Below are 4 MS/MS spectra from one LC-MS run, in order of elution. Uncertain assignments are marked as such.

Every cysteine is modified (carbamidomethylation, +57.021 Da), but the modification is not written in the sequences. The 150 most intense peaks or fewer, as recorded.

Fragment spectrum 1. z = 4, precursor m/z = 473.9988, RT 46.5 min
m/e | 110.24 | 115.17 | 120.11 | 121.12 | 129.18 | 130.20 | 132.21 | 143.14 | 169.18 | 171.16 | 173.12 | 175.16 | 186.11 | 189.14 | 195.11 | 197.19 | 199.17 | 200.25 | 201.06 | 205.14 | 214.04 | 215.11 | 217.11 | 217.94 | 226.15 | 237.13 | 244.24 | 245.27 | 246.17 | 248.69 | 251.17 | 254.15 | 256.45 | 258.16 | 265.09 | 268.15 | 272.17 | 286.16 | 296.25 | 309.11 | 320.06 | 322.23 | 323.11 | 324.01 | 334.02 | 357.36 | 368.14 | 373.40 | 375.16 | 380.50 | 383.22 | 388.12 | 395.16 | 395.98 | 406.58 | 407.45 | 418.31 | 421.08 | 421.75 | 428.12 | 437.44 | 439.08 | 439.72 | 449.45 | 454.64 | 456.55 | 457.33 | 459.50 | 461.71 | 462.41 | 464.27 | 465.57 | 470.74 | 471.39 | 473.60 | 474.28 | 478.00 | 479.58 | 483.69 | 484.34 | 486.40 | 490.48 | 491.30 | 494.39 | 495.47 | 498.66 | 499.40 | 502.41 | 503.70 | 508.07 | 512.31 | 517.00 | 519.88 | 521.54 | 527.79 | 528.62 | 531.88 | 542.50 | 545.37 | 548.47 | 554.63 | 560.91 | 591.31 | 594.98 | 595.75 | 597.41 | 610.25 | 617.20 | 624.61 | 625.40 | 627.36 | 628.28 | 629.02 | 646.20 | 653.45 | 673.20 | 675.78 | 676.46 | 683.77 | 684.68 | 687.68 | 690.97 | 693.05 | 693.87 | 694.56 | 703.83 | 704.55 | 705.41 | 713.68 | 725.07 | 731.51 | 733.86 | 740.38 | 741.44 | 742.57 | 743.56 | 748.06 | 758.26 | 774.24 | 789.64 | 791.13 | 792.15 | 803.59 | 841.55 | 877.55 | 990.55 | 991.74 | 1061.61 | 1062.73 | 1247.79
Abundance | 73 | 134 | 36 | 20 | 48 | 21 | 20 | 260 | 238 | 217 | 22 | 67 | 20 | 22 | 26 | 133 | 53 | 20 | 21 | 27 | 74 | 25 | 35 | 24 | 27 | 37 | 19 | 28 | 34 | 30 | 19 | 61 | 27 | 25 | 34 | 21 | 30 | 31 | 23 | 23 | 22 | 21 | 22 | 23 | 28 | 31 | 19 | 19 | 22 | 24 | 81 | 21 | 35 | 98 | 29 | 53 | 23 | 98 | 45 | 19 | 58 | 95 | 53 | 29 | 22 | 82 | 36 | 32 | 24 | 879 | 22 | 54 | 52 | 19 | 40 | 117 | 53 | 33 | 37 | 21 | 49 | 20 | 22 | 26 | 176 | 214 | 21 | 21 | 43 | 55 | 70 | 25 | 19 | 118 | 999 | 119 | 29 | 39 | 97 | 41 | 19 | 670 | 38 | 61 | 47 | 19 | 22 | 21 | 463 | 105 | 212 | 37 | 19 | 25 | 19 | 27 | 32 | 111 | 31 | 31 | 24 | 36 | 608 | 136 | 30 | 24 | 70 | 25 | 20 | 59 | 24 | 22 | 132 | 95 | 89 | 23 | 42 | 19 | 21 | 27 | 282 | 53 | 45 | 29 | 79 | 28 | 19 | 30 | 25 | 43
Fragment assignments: 175.16 is y1 | 246.17 is y2 | 383.22 is y3 | 512.31 is y4 | 627.36 is y5 | 740.38 is y6 | 877.55 is y7 | 990.55 is y8 | 1061.61 is y9 | 1247.79 is y11 | 624.61 is y11(2+) | 693.05 is y12(2+) | 462.41 is y12(3+) | 791.13 is y14(2+) | 527.79 is y14(3+) | 560.91 is y15(3+) | 115.17 is b1 | 110.24 is immonium H | 628.28 is y5 M+1 | 991.74 is y8 M+1 | 1062.73 is y9 M+1
Candidates, best first:
* [+43.0058]-AVVPVHGEALHLDEHAR	80%
Observed mass: 1891.966 Da

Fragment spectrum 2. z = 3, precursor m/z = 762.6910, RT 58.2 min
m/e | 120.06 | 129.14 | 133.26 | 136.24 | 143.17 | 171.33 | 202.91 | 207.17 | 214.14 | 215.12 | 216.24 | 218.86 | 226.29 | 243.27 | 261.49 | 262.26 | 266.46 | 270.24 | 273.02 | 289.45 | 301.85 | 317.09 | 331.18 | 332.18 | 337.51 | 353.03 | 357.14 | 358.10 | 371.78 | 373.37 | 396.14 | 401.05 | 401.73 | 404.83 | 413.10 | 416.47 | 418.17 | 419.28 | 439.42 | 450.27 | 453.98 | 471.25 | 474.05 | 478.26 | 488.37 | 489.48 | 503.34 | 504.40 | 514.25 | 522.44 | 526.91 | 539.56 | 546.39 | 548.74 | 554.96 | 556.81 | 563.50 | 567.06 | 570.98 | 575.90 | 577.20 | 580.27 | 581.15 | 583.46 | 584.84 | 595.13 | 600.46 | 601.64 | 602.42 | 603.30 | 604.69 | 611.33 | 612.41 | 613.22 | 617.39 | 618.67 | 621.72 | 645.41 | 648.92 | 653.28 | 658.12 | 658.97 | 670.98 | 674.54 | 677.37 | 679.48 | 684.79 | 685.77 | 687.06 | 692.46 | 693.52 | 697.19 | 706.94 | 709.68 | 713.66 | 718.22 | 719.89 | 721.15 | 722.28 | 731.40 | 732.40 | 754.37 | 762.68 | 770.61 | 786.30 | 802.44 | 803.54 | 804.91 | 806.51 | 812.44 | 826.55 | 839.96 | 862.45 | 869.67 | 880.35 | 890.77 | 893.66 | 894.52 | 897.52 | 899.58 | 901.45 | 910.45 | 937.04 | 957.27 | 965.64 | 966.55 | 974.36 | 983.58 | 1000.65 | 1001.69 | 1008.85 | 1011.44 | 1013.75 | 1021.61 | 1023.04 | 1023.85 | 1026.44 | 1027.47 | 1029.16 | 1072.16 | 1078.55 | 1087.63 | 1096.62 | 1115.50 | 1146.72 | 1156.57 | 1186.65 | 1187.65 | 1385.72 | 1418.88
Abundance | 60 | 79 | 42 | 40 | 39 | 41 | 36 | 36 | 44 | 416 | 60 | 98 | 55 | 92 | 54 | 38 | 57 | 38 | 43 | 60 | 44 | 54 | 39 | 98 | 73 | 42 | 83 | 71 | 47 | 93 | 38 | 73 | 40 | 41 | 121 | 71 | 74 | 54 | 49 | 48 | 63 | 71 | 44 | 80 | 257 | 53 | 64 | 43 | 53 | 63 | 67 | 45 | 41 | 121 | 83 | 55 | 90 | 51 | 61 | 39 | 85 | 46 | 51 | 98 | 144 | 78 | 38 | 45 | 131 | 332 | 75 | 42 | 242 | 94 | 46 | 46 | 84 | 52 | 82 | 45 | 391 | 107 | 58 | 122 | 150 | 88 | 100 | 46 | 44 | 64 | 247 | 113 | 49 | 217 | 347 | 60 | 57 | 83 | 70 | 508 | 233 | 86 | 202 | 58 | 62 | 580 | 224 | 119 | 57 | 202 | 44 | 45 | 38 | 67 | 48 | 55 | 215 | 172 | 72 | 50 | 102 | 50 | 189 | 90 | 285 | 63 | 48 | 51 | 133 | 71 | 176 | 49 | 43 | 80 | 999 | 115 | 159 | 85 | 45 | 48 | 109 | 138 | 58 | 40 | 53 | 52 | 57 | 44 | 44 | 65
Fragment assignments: 488.37 is y5 | 603.30 is y6 | 731.40 is y8 | 802.44 is y9 | 901.45 is y10 | 332.18 is b3 | 645.41 is b6 | 897.52 is b8 | 1026.44 is b9 | 1186.65 is b10 | 658.12 is b11(2+) | 1385.72 is b12 | 693.52 is b12(2+) | 471.25 is y5-NH3 | 812.44 is y16-H2O(2+) | 648.92 is b11-H2O(2+) | 120.06 is immonium F | 489.48 is y5 M+1 | 732.40 is y8 M+1 | 803.54 is y9 M+1 | 1027.47 is b9 M+1 | 1187.65 is b10 M+1
Candidates, best first:
* AFIEALHDECQAVAGAN[+0.9840]GNAAR	95%
Modifications: deamidation on N17 | Explained intensity: 26% | Observed mass: 2285.051 Da

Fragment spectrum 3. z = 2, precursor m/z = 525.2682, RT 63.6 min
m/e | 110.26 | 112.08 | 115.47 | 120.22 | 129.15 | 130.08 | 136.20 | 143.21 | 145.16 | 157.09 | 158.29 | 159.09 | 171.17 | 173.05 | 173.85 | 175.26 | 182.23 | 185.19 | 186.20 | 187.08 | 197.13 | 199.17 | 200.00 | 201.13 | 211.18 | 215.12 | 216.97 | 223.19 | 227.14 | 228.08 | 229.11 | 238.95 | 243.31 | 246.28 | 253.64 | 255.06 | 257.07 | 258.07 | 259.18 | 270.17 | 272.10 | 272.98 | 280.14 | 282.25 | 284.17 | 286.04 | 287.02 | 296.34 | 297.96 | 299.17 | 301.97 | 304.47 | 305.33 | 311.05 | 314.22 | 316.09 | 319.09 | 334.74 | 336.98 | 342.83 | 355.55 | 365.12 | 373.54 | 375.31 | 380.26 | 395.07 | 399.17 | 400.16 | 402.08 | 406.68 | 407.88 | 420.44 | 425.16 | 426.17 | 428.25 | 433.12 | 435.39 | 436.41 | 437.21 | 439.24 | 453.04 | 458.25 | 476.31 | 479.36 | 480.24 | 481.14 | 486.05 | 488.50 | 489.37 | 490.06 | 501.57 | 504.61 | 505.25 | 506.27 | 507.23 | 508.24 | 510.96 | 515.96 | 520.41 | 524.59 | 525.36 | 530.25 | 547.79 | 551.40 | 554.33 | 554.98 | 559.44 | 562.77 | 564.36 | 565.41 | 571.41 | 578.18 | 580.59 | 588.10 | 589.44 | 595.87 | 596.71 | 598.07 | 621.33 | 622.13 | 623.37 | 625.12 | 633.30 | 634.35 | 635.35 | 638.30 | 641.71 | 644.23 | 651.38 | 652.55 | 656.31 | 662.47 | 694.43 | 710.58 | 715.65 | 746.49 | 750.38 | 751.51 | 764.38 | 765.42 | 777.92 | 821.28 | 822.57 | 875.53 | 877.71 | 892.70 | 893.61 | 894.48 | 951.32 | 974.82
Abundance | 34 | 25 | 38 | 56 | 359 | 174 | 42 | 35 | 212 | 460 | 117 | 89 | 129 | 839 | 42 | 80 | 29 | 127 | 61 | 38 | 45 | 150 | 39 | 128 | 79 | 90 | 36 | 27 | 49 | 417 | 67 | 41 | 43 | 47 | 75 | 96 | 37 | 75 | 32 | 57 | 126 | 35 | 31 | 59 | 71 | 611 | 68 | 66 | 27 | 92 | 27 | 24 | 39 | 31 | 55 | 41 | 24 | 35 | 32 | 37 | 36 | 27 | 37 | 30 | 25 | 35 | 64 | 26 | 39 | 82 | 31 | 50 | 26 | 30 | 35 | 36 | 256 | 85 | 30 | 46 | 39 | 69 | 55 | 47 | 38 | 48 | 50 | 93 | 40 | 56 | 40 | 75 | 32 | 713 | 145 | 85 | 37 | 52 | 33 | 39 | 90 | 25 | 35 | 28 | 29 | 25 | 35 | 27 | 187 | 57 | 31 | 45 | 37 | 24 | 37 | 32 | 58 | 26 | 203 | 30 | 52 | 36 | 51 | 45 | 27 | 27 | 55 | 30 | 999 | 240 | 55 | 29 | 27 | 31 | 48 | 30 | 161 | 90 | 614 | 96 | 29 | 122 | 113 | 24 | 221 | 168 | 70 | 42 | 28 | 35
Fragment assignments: 175.26 is y1 | 272.10 is y2 | 435.39 is y3 | 564.36 is y4 | 651.38 is y5 | 764.38 is y6 | 877.71 is y7 | 173.05 is b1 | 286.04 is b2 | 399.17 is b3 | 875.53 is b7 | 157.09 is y1-H2O | 145.16 is a1 | 750.38 is a6 | 136.20 is immonium Y | 436.41 is y3 M+1 | 565.41 is y4 M+1 | 652.55 is y5 M+1 | 765.42 is y6 M+1
Candidates, best first:
* [+43.0058]-EIISEYPR	90%
Modifications: carbamylation on the N-terminus | Explained intensity: 39% | From protein: DNA-directed RNA polymerase subunit beta (rpoB, A9W8N8) | Species: Methylorubrum extorquens | Observed mass: 1048.522 Da

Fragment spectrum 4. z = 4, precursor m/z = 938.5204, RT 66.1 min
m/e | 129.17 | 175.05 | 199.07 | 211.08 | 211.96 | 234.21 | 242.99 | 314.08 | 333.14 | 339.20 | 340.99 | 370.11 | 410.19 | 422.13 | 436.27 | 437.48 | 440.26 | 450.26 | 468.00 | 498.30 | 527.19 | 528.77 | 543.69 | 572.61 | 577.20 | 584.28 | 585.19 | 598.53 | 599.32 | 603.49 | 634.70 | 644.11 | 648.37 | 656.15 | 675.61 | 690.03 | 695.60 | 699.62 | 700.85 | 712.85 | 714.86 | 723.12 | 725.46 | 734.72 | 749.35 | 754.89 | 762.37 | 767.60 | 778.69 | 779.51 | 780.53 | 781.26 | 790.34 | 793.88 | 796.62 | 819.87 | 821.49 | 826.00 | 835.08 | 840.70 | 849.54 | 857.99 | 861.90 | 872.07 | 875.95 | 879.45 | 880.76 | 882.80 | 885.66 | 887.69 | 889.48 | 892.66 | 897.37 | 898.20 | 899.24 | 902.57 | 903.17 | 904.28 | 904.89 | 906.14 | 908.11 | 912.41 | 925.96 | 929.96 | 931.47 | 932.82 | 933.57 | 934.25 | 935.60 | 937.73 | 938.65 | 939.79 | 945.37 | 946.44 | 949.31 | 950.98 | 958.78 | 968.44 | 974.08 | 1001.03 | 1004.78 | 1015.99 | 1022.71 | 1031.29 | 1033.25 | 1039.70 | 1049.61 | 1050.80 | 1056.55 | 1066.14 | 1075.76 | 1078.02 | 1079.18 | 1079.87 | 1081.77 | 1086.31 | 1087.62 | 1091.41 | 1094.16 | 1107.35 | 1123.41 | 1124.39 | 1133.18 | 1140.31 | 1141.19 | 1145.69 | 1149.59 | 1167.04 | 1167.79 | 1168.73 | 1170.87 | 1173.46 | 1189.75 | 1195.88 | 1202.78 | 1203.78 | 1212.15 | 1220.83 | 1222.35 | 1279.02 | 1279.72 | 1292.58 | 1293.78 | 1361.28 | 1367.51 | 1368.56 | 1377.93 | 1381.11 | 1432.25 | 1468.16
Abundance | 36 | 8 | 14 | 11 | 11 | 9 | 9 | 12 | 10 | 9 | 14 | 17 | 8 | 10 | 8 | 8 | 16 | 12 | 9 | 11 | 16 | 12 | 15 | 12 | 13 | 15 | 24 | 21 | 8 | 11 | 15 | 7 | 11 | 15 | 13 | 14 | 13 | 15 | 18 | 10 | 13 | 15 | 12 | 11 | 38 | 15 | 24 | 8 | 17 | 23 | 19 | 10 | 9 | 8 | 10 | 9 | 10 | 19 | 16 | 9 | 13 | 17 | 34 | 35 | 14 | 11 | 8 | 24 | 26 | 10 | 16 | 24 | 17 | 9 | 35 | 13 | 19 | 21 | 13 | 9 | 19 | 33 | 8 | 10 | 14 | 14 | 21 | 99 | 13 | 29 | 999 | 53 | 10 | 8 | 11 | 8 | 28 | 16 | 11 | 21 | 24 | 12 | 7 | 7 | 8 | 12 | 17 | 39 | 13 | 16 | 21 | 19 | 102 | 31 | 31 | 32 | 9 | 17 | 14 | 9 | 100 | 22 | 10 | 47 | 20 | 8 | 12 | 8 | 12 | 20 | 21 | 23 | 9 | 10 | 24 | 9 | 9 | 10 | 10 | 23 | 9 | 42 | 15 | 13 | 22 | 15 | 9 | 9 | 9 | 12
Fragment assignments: 234.21 is y2 | 333.14 is y3 | 436.27 is y8(2+) | 1081.77 is y10 | 1195.88 is y11 | 1031.29 is y20(2+) | 1123.41 is y22(2+) | 749.35 is y22(3+) | 1292.58 is y25(2+) | 1079.18 is y31(3+) | 1039.70 is b11 | 958.78 is b19(2+) | 1050.80 is b21(2+) | 1086.31 is b22(2+) | 1220.83 is b25(2+) | 1140.31 is b34(3+) | 129.17 is y1-H2O | 498.30 is b6-H2O
Candidates, best first:
* AASGTKPNALQQPLKPSPELAAIVGDNPLPRGEVVSK as its M+1 isotope	80%
* AASGTKPNALQQPLKPSPELAAIVGDN[+0.9840]PLPRGEVVSK	5%
From protein: DM2 domain-containing protein (BK022_22630, A0A1S1P1F2) | Species: Methylorubrum extorquens | Observed mass: 3750.052 Da (M+1 peak)

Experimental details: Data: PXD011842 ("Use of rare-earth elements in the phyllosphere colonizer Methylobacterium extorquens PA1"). The sample under study is from Methylorubrum extorquens PA1. Experimental condition: strain: PA1; material: bacterial cells. Proteins were digested with trypsin. Acquisition details: instrument Orbitrap Fusion, fragmentation HCD. Fragment masses are of low resolution, good to about 0.5 m/z.